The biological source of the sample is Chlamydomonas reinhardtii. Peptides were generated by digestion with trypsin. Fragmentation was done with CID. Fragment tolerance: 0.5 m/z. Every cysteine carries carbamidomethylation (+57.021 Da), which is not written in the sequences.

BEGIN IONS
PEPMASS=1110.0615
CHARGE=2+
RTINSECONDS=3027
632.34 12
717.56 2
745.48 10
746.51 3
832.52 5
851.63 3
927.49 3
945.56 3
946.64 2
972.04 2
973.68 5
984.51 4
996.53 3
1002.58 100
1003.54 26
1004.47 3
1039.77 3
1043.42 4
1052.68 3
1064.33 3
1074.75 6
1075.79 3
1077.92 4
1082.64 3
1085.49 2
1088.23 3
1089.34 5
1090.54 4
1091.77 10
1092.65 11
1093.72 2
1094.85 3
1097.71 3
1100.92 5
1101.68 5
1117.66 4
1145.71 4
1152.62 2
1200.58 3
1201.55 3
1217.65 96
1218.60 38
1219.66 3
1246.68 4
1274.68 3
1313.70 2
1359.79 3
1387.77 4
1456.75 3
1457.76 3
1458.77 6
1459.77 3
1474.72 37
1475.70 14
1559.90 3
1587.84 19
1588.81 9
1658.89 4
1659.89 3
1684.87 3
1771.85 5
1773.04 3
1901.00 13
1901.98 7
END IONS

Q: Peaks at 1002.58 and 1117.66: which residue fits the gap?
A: The interval measures 115.08 and matches aspartate (D), residue mass 115.03.

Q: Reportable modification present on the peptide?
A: No modification to report.

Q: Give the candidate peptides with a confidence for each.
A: LYIQARPMEDGLAEAIESGR (firm)

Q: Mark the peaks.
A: y6 at 632.34, y8 at 832.52, y10 at 1002.58, y11 at 1117.66, y14 at 1474.72, y16^2 at 851.63, y18^2 at 972.04, b6 at 745.48, b8 at 973.68, b10 at 1217.65, b11 at 1274.68, b12 at 1387.77, b13 at 1458.77, b14 at 1587.84, b15 at 1658.89, b16 at 1771.85, b17 at 1901.00, y9-H2O at 927.49, y10-H2O at 984.51, y14-H2O at 1456.75, y16-NH3 at 1684.87, b10-NH3 at 1200.58, a6 at 717.56, a9 at 1074.75, a14 at 1559.90, b6 iso1 at 746.51, y10 iso1 at 1003.54, b10 iso1 at 1218.60, b13 iso1 at 1459.77, y14 iso1 at 1475.70, b14 iso1 at 1588.81, b15 iso1 at 1659.89, b16 iso1 at 1773.04, b17 iso1 at 1901.98

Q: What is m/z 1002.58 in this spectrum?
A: That peak, m/z 1002.58, is y10: the last 10 residues (GLAEAIESGR), charge 1+.

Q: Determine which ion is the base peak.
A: The peak at m/z 1002.58 belongs to y10, i.e. the last 10 residues (GLAEAIESGR), charge 1+.